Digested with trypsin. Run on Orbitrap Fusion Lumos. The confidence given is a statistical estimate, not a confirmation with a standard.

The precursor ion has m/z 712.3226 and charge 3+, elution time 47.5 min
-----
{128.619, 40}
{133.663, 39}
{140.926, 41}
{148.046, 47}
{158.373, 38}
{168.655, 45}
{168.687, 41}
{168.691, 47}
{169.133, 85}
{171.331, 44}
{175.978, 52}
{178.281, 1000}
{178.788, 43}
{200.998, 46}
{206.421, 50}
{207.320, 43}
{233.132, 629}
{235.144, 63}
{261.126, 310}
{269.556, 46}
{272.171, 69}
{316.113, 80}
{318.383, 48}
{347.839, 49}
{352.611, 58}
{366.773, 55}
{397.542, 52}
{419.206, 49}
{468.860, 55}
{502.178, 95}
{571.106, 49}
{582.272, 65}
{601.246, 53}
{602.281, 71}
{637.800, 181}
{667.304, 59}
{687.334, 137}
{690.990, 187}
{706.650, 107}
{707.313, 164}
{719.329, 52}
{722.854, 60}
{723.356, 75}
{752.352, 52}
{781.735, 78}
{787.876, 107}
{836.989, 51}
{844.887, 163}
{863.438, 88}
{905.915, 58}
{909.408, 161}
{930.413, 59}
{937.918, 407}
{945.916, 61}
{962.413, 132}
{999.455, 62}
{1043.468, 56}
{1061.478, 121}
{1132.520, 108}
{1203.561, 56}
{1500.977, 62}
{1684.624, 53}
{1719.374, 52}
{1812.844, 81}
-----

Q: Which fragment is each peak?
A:
ion	m/z
a2	233.132
b2	261.126
y2	272.171
internal DEA	316.113
y3	419.206
y4	582.272
y10 2+	602.281
y11 2+	637.800
y12 2+	687.334
precursor-CH4SO 3+	690.990
precursor-NH3 3+	706.650
y5	719.329
y13 2+	722.854
y13 2+ 13C	723.356
y15 2+	844.887
y17-CH4SO 2+	905.915
y16 2+	909.408
y17 2+	937.918
y7	962.413
y8-H2O	1043.468
y8	1061.478
y9	1132.520
y10	1203.561

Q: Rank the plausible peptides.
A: {"M(+15.99)LGEDEAVAAAVNEHYM(+15.99)PR": "secure, 99%"}

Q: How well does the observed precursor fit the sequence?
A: The deviation from the calculated m/z of 712.3226 is 0.0 ppm.

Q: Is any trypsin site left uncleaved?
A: Missed cleavages: none.